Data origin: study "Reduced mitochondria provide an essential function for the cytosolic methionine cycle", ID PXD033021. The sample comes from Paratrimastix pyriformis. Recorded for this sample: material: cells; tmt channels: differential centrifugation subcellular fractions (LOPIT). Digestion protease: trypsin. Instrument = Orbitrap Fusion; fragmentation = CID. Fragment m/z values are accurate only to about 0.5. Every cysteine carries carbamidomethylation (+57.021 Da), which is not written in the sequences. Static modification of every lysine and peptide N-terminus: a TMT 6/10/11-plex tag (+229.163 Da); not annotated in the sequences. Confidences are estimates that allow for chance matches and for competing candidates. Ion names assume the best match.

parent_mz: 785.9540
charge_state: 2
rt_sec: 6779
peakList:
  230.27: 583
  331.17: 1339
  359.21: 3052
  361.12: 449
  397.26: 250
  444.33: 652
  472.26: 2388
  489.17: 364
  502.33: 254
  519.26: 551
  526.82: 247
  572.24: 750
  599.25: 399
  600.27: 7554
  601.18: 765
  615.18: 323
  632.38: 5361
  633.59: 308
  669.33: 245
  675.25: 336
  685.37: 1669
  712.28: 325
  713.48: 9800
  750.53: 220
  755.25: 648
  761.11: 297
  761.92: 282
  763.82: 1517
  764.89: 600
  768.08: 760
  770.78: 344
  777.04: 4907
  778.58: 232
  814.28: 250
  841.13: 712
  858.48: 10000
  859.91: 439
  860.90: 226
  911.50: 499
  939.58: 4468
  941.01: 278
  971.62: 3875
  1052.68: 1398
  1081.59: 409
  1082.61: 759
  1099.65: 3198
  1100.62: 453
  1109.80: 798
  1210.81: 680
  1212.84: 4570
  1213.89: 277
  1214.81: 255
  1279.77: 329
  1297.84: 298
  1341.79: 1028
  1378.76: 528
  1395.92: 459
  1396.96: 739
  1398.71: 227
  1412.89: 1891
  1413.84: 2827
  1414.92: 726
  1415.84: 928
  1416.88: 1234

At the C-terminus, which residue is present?
R, that is, arginine.

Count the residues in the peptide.
Number of residues: 12.

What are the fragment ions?
361.12 y3 +SVR, 519.26 y5 +GT, 632.38 y6 +L, 858.48 y8 +PE, 971.62 y9 +L, 1099.65 y10 +Q, 1212.84 y11 +L, 359.21 b1 +E, 472.26 b2 +L, 600.27 b3 +Q, 713.48 b4 +L, 939.58 b6 +PE, 1052.68 b7 +L, 1109.80 b8 +G, 1210.81 b9 +T, 1297.84 b10 +S, 1396.96 b11 +V, 502.33 y5-17, 1081.59 y10-18, 1082.61 y10-17, 1279.77 b10-18, 1378.76 b11-18, 331.17 a1, 685.37 a4, 777.04 p-18(2+), 601.18 b3 13C, 1100.62 y10 13C, 1213.89 y11 13C

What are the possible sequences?
ELQLPELGTSVR (99%)

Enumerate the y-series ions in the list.
y3, y5, y6, y8, y9, y10 and y11.

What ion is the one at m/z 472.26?
m/z 472.26 represents b2, namely the first 2 residues (EL), charge 1+.

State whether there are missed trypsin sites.
No missed sites.

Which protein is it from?
Ras-related protein Rab-23 (PAPYR_172, A0ABQ8UZG0), residues 52 to 63.